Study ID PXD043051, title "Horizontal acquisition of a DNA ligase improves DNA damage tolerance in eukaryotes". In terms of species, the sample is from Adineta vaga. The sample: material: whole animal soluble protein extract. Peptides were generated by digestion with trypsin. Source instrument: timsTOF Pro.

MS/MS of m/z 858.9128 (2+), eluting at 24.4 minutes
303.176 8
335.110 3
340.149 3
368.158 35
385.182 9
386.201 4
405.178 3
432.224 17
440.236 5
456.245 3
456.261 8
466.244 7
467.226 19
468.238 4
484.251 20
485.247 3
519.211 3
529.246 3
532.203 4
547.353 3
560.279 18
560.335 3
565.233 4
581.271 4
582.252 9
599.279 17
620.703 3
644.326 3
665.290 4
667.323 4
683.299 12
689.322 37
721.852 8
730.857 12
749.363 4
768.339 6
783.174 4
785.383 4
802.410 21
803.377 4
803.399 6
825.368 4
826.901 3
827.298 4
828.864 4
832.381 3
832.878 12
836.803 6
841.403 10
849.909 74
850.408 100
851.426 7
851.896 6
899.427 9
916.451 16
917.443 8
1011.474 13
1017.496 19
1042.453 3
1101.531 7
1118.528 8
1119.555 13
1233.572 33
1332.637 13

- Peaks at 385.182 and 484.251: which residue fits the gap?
  The residue matching the gap of 99.069 is valine (V), residue mass 99.068.

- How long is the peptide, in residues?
  14 residues in total.

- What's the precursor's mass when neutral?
  1715.811 Da, obtained as 2 × (m/z − 1.00728).

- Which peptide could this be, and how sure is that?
  QQQVDTTNLEQEQR (99%)

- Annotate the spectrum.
  y2 303.176
b3-NH3 368.158
b3 385.182
y3 432.224
b4-H2O 466.244
b4-NH3 467.226
b4 484.251
y4 560.279
b5-H2O 581.271
b5-NH3 582.252
b5 599.279
b6-NH3 683.299
y5 689.322
y12-H2O²⁺ 721.852
y12²⁺ 730.857
y6-NH3 785.383
y6 802.410
precursor-H2O²⁺ 849.909
precursor-NH3²⁺ 850.408
y7-NH3 899.427
y7 916.451
b9-NH3 1011.474
y8 1017.496
y9-NH3 1101.531
y9 1118.528
y10 1233.572
y11 1332.637

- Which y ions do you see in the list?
  y2, y3, y4, y5, y6, y7, y8, y9, y10, y11 and y12.

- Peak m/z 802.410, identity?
  That's y6 at m/z 802.410, in other words the last 6 residues (LEQEQR), charge 1+.

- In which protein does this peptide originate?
  Structural maintenance of chromosomes protein (EDS130_LOCUS5709, A0A813SWH6, Adineta ricciae), residues 408 to 421 (other genes whose proteins hold it: 1).